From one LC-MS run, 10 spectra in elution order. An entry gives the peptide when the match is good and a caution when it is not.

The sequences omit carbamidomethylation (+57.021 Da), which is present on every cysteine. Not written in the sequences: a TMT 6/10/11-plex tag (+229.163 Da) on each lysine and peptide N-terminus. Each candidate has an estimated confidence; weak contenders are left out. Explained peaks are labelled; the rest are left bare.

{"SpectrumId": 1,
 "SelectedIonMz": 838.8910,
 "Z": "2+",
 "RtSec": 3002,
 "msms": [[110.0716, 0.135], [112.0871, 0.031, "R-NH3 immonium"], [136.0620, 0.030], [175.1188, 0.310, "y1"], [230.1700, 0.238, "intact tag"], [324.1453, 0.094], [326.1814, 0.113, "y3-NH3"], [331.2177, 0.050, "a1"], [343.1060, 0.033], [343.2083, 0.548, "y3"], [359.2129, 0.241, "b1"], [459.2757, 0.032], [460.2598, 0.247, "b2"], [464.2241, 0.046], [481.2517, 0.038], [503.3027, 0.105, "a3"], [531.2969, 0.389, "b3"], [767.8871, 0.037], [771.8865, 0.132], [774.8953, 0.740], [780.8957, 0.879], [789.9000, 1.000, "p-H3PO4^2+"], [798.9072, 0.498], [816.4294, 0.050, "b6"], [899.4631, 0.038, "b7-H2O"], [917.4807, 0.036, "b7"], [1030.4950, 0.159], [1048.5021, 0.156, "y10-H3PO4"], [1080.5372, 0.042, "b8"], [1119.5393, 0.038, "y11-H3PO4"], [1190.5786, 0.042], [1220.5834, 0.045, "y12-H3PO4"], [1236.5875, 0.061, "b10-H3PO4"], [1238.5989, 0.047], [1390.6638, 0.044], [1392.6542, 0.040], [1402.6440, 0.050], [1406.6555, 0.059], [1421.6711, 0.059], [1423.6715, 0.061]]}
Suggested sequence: ETAPTSTYSS[Phospho]PAR, probability 0.90 or ETAPTSTYS[Phospho]SPAR, probability 0.10
These differ only in where the modification sits.

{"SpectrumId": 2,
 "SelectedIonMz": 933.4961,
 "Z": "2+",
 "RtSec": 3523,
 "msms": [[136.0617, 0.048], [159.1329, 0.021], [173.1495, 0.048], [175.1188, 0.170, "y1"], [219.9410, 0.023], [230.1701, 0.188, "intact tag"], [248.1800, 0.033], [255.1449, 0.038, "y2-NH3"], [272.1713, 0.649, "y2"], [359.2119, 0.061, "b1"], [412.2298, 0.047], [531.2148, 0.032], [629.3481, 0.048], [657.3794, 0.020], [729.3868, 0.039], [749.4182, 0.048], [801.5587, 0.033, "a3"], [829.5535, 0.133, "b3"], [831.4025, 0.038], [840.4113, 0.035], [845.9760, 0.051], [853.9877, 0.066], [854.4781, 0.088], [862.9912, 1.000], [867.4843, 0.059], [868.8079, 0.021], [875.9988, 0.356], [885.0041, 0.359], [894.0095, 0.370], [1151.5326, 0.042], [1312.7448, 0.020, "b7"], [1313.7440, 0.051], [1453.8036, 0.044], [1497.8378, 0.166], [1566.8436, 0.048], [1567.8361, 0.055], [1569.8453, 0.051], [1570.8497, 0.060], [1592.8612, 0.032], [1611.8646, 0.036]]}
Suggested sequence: ELKPEQETT[Phospho]PR, probability 0.90 or ELKPEQET[Phospho]TPR, probability 0.10
These differ only in where the modification sits.

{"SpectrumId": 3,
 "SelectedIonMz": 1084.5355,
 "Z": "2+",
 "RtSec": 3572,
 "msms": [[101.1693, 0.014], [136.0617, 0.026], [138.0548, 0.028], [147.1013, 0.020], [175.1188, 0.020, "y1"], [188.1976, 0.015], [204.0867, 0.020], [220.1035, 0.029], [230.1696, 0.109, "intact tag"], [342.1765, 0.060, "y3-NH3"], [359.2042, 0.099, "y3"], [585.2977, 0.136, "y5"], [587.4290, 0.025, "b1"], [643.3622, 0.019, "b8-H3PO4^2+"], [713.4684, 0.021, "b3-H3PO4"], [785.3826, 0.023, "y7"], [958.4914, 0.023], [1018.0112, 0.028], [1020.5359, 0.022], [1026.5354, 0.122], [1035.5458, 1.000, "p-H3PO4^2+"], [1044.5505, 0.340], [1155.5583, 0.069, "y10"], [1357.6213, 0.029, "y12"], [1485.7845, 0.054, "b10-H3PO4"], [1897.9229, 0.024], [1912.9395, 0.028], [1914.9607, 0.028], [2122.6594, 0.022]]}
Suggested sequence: KGS[Phospho]SDELQAEPEPSR, probability 0.98

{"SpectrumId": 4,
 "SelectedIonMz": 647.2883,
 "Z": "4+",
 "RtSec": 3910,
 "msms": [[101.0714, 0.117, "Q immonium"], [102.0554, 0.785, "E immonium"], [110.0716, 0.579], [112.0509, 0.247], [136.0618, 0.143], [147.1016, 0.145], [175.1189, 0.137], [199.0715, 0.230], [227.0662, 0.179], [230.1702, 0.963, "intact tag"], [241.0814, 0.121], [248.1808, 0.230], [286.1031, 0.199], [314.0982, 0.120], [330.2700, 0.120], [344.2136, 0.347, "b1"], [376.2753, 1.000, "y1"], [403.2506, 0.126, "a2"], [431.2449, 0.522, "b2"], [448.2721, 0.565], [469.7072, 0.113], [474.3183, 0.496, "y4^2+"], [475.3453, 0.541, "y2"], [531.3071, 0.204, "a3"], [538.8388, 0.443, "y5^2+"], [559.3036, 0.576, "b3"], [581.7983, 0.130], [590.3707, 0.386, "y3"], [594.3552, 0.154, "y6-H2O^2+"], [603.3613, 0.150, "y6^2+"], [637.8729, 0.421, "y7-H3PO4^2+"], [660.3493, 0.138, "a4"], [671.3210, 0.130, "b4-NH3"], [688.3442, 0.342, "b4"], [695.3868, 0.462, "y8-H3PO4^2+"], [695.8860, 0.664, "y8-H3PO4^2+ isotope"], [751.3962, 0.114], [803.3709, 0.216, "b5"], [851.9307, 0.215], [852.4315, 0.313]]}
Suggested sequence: NSQEDS[Phospho]EDS[Phospho]EEKDVK, probability 0.90

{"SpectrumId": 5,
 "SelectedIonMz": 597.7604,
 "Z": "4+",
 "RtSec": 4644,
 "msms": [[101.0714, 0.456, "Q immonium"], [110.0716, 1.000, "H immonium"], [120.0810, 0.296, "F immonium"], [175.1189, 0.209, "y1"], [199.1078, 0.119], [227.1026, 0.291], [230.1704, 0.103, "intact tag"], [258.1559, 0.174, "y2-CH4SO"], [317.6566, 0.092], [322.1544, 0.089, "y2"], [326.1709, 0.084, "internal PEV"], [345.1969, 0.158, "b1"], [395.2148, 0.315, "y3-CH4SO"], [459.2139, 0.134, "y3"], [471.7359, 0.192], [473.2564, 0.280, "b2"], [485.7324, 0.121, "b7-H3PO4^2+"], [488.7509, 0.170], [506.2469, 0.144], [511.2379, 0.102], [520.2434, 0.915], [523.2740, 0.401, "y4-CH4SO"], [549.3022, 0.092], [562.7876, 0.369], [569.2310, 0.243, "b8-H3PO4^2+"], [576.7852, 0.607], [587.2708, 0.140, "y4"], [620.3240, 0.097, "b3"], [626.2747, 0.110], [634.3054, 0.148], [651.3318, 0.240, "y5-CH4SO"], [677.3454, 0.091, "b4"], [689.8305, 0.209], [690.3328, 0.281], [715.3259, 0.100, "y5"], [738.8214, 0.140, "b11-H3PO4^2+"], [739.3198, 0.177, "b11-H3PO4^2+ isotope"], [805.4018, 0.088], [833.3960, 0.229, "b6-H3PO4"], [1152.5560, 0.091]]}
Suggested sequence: DQFGS[Phospho]SHS[Phospho]LPEVQQHM[Oxidation]R, probability 0.50 or DQFGSS[Phospho]HS[Phospho]LPEVQQHM[Oxidation]R, probability 0.50
These differ only in where the modification sits.

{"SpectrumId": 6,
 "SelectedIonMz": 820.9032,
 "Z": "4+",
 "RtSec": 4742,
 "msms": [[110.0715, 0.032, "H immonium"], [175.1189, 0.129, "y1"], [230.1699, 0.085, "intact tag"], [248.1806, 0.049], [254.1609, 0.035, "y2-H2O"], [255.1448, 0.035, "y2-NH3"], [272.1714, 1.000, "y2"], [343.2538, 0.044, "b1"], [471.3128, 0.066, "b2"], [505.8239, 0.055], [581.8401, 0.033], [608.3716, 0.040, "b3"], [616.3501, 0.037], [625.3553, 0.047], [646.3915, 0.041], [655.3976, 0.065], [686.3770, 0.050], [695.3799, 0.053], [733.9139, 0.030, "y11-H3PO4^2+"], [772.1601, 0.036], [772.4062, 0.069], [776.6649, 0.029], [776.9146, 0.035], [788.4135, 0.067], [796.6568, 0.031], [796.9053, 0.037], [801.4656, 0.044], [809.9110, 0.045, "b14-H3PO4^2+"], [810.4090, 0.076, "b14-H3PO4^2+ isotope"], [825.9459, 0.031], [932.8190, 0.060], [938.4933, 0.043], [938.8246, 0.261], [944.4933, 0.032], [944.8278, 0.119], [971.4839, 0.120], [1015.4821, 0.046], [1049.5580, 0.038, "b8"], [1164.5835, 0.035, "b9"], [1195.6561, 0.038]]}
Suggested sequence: LQHTGPADDGATRS[Phospho]PSIDS[Phospho]IQKDPR, probability 0.45 or LQHTGPADDGATRS[Phospho]PS[Phospho]IDSIQKDPR, probability 0.35
These differ only in where the modification sits.

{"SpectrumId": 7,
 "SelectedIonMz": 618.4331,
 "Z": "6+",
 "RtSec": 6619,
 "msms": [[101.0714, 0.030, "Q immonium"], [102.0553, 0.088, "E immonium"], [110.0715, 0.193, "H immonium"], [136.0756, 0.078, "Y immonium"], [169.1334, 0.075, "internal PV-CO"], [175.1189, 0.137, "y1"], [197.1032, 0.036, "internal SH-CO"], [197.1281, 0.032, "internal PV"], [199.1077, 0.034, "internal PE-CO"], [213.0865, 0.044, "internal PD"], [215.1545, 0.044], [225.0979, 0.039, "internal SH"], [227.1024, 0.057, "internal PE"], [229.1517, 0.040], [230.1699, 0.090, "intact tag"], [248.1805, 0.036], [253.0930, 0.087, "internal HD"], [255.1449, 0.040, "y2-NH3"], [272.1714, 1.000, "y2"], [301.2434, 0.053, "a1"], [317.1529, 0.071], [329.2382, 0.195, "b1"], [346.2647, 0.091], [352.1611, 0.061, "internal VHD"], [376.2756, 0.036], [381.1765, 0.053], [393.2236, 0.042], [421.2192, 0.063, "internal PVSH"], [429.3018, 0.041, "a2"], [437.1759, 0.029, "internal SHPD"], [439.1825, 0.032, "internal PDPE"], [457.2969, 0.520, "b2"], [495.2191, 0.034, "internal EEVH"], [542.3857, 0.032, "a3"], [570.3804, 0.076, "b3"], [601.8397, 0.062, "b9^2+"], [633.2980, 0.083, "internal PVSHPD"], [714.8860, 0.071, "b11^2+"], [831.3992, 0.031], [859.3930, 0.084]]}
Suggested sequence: VQIPVSHPDPEPVS[Phospho]DNEDDSY[Phospho]DEEVHDPR, probability 0.35 or VQIPVSHPDPEPVSDNEDDS[Phospho]Y[Phospho]DEEVHDPR, probability 0.30 or VQIPVSHPDPEPVS[Phospho]DNEDDS[Phospho]YDEEVHDPR, probability 0.20
These differ only in where the modification sits.

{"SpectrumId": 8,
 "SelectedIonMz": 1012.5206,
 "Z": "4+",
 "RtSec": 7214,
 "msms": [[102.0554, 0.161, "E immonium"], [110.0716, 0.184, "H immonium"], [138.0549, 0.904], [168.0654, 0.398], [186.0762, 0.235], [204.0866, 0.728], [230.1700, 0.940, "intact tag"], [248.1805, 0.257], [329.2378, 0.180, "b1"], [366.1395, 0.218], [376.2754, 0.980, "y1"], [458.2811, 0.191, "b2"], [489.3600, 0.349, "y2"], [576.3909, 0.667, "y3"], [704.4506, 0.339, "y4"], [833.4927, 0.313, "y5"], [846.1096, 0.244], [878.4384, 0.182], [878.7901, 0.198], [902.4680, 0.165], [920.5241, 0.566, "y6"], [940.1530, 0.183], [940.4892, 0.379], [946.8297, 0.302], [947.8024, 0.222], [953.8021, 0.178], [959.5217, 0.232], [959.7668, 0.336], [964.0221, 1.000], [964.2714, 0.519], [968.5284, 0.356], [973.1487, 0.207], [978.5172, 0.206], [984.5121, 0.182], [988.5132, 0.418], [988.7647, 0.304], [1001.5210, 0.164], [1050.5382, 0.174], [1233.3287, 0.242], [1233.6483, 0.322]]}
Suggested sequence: VES[Phospho]EES[Phospho]GDEEGKKHGGGGIVANLSEQSLK, probability 0.85

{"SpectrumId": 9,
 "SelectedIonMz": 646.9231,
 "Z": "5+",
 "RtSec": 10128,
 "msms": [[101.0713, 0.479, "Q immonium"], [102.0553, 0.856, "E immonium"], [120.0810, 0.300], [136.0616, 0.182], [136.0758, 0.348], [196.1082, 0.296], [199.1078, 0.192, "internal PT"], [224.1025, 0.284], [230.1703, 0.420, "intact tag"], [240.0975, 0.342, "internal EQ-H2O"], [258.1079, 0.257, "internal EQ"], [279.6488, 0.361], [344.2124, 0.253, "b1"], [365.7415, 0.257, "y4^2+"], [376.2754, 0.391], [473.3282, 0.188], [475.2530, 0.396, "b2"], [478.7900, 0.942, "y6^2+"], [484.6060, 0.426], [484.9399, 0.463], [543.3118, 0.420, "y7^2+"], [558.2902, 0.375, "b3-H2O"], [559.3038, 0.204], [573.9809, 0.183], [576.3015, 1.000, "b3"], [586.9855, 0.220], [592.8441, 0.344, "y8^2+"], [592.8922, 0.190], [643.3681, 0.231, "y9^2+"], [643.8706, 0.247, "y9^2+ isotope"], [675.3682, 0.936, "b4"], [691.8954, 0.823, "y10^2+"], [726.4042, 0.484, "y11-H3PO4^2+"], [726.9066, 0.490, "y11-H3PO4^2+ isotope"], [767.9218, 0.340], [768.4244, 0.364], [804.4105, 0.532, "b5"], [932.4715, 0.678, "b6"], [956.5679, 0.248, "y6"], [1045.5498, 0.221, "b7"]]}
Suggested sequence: NMTVEQLLTGS[Phospho]PTS[Phospho]PTVEPEKPTR, probability 0.70 or NMTVEQLLT[Phospho]GSPTS[Phospho]PTVEPEKPTR, probability 0.15 or NMTVEQLLTGSPT[Phospho]S[Phospho]PTVEPEKPTR, probability 0.10
These differ only in where the modification sits.

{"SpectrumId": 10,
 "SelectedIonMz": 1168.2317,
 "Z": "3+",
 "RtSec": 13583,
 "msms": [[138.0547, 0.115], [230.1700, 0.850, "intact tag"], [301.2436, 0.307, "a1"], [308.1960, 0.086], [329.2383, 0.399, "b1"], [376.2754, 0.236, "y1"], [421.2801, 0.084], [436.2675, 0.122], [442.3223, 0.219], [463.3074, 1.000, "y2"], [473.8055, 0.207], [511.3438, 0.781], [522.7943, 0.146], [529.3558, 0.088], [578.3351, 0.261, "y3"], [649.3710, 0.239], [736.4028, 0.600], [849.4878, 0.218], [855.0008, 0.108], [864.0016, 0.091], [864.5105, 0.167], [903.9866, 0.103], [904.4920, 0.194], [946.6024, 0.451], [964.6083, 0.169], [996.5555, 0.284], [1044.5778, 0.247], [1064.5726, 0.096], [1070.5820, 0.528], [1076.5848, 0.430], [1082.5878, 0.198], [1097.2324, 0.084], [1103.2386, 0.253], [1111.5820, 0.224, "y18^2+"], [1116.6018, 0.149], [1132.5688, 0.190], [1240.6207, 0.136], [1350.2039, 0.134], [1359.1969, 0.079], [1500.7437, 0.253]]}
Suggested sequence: VFAT[Phospho]DRDS[Phospho]GPNGRLTYSLQQLSEDSK, probability 0.30 or VFAT[Phospho]DRDSGPNGRLTYSLQQLS[Phospho]EDSK, probability 0.05 or VFAT[Phospho]DRDSGPNGRLTYS[Phospho]LQQLSEDSK, probability 0.05
These differ only in where the modification sits.

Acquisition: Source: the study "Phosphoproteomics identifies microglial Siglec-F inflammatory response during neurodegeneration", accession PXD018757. The sample originates from Mus musculus. The protease used was trypsin. These are HCD spectra.